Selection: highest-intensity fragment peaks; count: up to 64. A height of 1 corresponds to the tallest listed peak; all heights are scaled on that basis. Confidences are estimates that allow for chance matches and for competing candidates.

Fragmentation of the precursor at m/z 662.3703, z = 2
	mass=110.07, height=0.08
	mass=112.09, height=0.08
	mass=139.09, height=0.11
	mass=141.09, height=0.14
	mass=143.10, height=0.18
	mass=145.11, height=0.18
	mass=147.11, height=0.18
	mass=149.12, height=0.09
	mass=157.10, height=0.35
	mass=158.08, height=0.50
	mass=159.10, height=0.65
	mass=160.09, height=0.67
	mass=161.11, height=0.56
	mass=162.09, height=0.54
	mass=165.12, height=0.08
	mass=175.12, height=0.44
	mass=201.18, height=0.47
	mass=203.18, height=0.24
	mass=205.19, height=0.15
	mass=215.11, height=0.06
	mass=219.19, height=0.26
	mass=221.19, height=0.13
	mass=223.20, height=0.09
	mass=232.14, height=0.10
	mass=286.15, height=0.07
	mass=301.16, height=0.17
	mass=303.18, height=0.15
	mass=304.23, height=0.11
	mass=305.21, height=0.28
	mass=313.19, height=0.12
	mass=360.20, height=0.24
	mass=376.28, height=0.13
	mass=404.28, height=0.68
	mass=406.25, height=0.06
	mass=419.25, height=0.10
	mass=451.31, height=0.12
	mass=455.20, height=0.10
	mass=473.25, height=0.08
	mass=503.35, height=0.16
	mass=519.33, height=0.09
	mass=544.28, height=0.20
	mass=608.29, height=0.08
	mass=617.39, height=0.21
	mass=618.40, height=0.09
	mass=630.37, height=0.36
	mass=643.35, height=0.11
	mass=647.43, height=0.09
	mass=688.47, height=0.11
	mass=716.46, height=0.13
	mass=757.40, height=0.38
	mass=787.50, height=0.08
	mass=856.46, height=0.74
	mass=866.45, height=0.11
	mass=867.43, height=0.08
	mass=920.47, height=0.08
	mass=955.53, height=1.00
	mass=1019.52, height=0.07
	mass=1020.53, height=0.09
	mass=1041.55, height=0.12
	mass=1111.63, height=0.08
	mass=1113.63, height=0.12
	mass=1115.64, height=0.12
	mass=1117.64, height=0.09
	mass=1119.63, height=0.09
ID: [iTRAQ8plex]-VVNVASM[Oxidation]AGR
Probability: 99%
Other possibilities: nothing close
Elemental formula: C48[13C]7H98N17[15N]O17S
Intensity explained: 35%
Protein's organism: Phaeodactylum tricornutum
Residues the ladder does not order: S6-M7
Assigned peaks: 112.09 is R-NH3 immonium, 175.12 is y1, 215.11 is y2-NH3, 232.14 is y2, 286.15 is y3-NH3, 303.18 is y3, 305.21 is intact tag, 376.28 is a1, 404.28 is b1, 473.25 is y5-CH4SO, 503.35 is b2, 544.28 is y6-CH4SO, 608.29 is y6, 617.39 is b3, 630.37 is precursor-CH4SO^2, 643.35 is y7-CH4SO, 688.47 is a4, 716.46 is b4, 757.40 is y8-CH4SO, 787.50 is b5, 856.46 is y9-CH4SO, 920.47 is y9

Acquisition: The sample analysed here came from Phaeodactylum tricornutum. Experimental condition: material: cells. The protein sample was treated with trypsin for digestion. Acquired on LTQ Orbitrap Velos.